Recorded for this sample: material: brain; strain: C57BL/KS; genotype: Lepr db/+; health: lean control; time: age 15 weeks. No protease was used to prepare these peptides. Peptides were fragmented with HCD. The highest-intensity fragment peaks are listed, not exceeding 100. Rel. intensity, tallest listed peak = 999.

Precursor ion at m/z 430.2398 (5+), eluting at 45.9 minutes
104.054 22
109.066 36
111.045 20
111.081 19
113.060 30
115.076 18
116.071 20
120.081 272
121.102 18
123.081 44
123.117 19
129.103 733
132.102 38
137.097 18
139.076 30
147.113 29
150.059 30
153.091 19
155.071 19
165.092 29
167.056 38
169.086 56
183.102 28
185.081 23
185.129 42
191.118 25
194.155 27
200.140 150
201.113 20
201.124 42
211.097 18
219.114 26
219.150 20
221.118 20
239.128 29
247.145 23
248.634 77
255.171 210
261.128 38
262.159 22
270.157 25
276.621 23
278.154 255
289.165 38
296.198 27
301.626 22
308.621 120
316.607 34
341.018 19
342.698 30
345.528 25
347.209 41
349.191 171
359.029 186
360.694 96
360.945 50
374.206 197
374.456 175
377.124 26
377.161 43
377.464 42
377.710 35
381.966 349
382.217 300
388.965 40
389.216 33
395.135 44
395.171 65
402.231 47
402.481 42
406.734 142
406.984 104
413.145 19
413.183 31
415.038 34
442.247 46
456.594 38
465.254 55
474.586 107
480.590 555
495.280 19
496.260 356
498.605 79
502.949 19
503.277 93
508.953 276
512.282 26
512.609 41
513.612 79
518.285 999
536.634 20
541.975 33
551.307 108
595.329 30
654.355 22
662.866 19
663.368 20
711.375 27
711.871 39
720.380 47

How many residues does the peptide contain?
18 residues in total.

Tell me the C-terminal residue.
It is methionine (M).

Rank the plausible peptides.
(+42.01)-ARPRPREYKAGDLVFAKM
Estimated confidence: very high

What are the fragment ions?
104.054 (imm. M); 120.081 (imm. F); 150.059 (y(1)+); 248.634 (y(4)++); 261.128 (y(2)-NH3+); 262.159 (b(4)++); 270.157 (b(2)+); 278.154 (y(2)+); 347.209 (int FAK); 349.191 (y(3)+); 442.247 (b(11)+++); 480.590 (b(12)+++); 496.260 (y(4)+); 518.285 (b(13)+++); 551.307 (b(14)+++); 595.329 (y(5)+); 654.355 (b(11)-NH3++); 662.866 (b(11)++); 663.368 (b(11)++ 13C); 711.375 (b(12)-H2O++); 711.871 (b(12)-NH3++); 720.380 (b(12)++)

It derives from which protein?
Hepatoma-derived growth factor-related protein 3 (Hdgfl3, Q9JMG7), residues 2 to 19.